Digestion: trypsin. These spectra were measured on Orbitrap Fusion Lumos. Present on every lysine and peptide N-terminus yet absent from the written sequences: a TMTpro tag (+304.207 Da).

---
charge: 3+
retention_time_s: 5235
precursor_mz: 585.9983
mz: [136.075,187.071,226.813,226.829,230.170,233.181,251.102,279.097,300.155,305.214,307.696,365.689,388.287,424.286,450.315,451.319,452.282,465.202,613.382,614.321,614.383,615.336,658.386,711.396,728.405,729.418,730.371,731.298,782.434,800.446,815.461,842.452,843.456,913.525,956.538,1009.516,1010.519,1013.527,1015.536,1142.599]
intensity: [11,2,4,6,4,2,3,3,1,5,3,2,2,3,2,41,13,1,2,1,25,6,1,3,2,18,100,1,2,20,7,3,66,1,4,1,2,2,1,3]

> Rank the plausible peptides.
FYDLIADYK
Conf.: secure, 99%

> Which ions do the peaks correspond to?
451.319 = y1 | 614.383 = y2 | 307.696 = y2^2+ | 800.446 = y4 | 913.525 = y5 | 452.282 = b1 | 730.371 = b3 | 843.456 = b4 | 956.538 = b5 | 1142.599 = b7 | 711.396 = y3-H2O | 782.434 = y4-H2O | 424.286 = a1 | 815.461 = a4 | 187.071 = int AD | 251.102 = int YD-CO | 279.097 = int YD | 300.155 = int IAD | 136.075 = immonium Y | 305.214 = tag ion

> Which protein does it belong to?
Uncharacterized protein (Bd0278, Q6MR23), residues 31 to 39.

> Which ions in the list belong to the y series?
y1, y2, y4 and y5.